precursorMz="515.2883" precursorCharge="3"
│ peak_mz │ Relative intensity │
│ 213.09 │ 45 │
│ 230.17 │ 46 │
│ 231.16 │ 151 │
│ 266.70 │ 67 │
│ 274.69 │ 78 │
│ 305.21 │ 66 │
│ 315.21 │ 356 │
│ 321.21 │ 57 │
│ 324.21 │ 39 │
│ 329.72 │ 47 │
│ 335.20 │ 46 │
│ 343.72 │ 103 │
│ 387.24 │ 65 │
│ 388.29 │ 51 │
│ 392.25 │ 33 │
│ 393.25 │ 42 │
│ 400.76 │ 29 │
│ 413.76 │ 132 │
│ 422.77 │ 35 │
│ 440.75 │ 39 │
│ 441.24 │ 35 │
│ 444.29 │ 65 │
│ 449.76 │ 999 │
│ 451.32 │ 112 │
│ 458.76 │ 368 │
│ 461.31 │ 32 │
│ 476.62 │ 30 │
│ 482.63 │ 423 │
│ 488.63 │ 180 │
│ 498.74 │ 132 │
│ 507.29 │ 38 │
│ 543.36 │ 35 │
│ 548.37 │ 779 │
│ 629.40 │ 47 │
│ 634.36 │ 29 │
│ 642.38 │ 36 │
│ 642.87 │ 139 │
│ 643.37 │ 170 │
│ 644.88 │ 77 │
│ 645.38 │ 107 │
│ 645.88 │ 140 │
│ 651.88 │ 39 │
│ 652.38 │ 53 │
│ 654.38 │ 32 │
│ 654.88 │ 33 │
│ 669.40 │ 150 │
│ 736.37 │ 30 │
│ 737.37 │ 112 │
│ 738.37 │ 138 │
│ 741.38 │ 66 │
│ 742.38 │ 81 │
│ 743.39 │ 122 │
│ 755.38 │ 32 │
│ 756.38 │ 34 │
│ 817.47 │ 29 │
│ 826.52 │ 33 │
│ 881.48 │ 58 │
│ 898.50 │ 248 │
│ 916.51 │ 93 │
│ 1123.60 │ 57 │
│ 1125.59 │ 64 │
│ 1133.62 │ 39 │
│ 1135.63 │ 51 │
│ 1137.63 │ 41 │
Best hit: (+304.21)-MRASMDPK(+304.21) [60%]; alternatively (+304.21)-RMASMDPK(+304.21) [10%]
Two adjacent residues could be the other way round.
Measured neutral mass: 1542.843 Da
Identified fragments (top candidate):
| m/z | ion |
|---|---|
| 274.69 | y2++ |
| 305.21 | tag ion |
| 441.24 | b5++ |
| 451.32 | y1+ |
| 498.74 | b6++ |
| 548.37 | y2+ |
| 645.38 | b3-H2O+ |
| 881.48 | b5+ |

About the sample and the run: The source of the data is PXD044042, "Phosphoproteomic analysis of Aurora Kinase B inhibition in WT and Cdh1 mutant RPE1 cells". Taxonomy: Homo sapiens. Sample conditions: strain: RPE1; material: cells; tmt mix: wild type and Cdh1 mutant, barasertib and untreated. Enzymatic digestion was performed using trypsin. Fragmentation: HCD; instrument: Orbitrap Eclipse.